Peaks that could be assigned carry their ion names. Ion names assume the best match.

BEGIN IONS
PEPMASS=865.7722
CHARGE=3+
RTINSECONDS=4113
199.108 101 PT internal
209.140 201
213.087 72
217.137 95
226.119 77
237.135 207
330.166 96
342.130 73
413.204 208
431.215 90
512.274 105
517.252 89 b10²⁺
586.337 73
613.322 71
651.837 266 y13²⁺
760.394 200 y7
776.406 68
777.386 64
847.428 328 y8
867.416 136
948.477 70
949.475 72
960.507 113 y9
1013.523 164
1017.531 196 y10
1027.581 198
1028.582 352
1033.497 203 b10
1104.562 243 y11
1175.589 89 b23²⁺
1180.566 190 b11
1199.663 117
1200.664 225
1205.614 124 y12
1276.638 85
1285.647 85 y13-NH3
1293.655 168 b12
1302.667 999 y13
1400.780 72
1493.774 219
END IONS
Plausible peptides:
  QAGFKESDVAFIPTSGLSGENLTAR [0.90]
PTMs: none
Molecular formula: C113H179N31O39
Share of listed intensity explained: 51%
Bond coverage: 10 of 24
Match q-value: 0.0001
Order not fixed by the main ion series: Q1-A10, G19-T23, A24-R25

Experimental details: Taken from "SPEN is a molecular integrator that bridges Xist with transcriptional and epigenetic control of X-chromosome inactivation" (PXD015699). The specimen is from Mus musculus. Recorded for this sample: material: nuclear extract; extract: GFP-trap immunoprecipitate. Proteins were subjected to digestion with trypsin. Spectra from Q Exactive HF-X, fragmentation method HCD.